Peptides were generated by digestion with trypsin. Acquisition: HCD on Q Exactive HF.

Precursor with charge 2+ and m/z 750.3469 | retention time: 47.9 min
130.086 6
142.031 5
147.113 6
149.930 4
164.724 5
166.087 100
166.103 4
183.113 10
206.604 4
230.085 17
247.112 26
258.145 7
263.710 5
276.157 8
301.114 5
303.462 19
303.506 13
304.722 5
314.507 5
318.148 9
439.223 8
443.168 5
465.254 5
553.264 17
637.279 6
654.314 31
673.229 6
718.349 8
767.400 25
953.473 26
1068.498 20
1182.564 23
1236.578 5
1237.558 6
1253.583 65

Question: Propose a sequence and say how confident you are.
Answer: VM(ox)ANDWLTNYEK
Match probability: 99%
Runners-up: n/a

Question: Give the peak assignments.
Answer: 1253.583 is y10, 654.314 is y5, 953.473 is y7, 247.112 is b2, 767.400 is y6, 1182.564 is y9, 1068.498 is y8, 553.264 is y4, 183.113 is b2-CH4SO, 318.148 is b3, 718.349 is precursor-CH4SO²⁺, 276.157 is y2, 439.223 is y3, 258.145 is y2-H2O, 637.279 is y5-NH3, 147.113 is y1, 130.086 is y1-NH3, 1236.578 is y10-NH3, 301.114 is AND internal

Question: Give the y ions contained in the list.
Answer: y1, y2, y3, y4, y5, y6, y7, y8, y9 and y10.